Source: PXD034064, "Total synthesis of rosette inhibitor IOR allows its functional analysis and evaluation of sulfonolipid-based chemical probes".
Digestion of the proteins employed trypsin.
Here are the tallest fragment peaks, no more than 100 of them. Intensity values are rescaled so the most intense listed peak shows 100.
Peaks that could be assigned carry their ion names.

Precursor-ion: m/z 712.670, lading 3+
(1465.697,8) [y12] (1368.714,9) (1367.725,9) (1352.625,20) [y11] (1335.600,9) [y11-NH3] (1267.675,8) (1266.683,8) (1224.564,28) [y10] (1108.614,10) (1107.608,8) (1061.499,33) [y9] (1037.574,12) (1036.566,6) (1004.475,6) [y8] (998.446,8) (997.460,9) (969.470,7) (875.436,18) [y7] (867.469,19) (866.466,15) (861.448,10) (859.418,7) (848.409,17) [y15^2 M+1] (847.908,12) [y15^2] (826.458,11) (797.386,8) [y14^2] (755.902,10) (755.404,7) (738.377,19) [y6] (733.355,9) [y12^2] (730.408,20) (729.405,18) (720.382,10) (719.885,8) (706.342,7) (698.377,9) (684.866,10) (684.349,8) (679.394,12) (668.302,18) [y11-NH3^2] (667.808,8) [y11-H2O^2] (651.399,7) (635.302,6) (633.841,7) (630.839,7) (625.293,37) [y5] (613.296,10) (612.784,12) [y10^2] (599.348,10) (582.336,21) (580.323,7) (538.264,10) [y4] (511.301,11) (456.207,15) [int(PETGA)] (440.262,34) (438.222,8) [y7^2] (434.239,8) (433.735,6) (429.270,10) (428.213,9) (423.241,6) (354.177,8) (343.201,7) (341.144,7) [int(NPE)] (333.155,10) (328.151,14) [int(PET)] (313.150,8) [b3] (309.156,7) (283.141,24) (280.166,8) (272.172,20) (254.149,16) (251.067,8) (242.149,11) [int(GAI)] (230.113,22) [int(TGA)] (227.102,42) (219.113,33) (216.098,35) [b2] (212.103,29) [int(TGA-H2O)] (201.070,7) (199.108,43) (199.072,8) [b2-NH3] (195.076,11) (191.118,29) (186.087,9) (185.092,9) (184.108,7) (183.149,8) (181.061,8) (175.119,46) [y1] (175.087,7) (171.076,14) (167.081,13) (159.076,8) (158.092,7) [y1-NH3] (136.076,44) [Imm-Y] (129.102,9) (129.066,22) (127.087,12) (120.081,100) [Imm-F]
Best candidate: TNPETGAIQYGEHISSFER
P(correct): 0.99
Mods: none
Formula: C92H138N26O33
Calculated mass: 2134.9920 Da
Protein: WD repeat-containing protein 35 (PTSG_05546, F2UBI5)
Organism: Salpingoeca rosetta
Observed mass: 2134.988 Da